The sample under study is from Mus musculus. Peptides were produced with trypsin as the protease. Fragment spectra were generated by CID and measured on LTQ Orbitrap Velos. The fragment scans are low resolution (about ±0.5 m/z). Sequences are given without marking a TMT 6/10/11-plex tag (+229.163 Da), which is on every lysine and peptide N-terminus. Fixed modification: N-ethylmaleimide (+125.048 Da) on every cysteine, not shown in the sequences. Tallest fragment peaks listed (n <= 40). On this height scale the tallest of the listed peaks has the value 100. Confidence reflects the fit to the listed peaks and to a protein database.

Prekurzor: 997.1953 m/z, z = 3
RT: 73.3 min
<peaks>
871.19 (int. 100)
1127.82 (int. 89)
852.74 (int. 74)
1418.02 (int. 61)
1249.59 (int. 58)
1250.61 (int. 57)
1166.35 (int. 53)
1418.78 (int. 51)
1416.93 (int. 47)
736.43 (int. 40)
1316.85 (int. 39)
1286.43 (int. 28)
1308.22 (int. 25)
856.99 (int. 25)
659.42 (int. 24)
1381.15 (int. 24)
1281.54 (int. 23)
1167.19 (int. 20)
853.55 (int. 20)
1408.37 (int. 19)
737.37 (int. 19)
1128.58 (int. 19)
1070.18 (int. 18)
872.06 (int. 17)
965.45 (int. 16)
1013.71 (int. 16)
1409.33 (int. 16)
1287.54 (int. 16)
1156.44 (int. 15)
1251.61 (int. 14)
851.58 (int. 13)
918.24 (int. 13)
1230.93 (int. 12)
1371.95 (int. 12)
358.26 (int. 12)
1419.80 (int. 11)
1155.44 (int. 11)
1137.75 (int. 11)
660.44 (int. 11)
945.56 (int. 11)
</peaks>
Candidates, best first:
* QATEGPCNMPKPGMLDFVNK [99%]
Calculated mass: 2988.5480 Da
Precursor error: +5.4 ppm
Cleavages seen: 11 of 19
From protein: Enoyl-CoA delta isomerase 2 (Eci2, Q9WUR2)
Observed mass: 2988.564 Da
Residues whose order the peaks leave open: P6-N8, P10-K11, P12-M14, F17-K20
Fragment annotation: 736.43 [y4]; 851.58 [y5]; 1249.59 [y9]; 852.74 [y11++]; 918.24 [y12++]; 1137.75 [y15++]; 1166.35 [y16++]; 1230.93 [y17++]; 1281.54 [y18++]; 1316.85 [y19++]; 659.42 [b4]; 1155.44 [b8]; 1286.43 [b9]; 871.19 [b11++]; 1013.71 [b14++]; 1070.18 [b15++]; 1127.82 [b16++]; 358.26 [b1 or y1-H2O]; 660.44 [b4 iso1]; 737.37 [y4 iso1]; 1287.54 [b9 iso1]